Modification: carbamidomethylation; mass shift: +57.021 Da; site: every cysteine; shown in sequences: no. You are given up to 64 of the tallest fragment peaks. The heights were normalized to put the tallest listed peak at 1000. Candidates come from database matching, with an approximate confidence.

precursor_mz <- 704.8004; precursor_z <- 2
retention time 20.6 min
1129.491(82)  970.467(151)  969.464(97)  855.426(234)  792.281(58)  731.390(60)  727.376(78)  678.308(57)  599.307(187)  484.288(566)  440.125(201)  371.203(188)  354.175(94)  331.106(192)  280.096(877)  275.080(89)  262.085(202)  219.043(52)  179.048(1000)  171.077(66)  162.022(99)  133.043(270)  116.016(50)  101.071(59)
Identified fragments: y1 +C 179.048; y2 +T 280.096; y3 +C 440.125; b2 +K(gg)Q 371.203; b3 +I 484.288; b4 +D 599.307; b5 +Q 727.376; b6 +Q 855.426; b7 +N 969.464; b8 +C 1129.491; y2-H2O 262.085; y6-H2O 792.281; b2-NH3 354.175; internal NC 275.080; immonium Q 101.071; immonium C(cam) 133.043
Candidate sequences:
1. K(gg)QIDQQNCTC (confidence 99%)
PTMs: a diglycine remnant of ubiquitin on K1
Monoisotopic mass: 1407.5871 Da
Error: -0.6 ppm
Explained intensity: 85%
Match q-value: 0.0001
Precursor neutral mass: 1407.586 Da
Order not shown by the fragments: K1-Q2

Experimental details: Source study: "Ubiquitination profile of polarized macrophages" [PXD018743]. Organism of origin: Mus musculus. Sample details: material: macrophages; treatment: interleukin-4; extract: K-ε-GG ubiquitin remnant peptide enrichment. Digestion protease: trypsin. Run on Q Exactive, fragmented with HCD.